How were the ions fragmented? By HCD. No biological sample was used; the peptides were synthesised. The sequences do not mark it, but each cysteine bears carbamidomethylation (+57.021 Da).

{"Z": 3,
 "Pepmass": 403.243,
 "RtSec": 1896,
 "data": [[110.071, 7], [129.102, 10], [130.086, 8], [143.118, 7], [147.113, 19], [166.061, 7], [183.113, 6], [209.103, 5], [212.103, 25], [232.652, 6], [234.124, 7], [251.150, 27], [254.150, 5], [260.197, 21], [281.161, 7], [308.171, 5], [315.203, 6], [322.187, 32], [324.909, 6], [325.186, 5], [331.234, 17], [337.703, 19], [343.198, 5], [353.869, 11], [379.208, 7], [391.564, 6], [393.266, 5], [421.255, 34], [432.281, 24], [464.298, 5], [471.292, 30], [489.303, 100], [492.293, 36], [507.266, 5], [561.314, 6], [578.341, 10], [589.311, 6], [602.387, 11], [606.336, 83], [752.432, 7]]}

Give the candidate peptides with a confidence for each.
* IHAVANIGTALK	99%

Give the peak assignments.
mz,ion
147.113,y1
260.197,y2
331.234,y3
432.281,y4
489.303,y5
602.387,y6
251.150,b2
322.187,b3
421.255,b4
492.293,b5
606.336,b6
129.102,y1-H2O
130.086,y1-NH3
471.292,y5-H2O
589.311,b6-NH3
464.298,a5
578.341,a6
209.103,internal-HA
308.171,internal-HAV
343.198,internal-IGTA
379.208,internal-HAVA
110.071,imm. H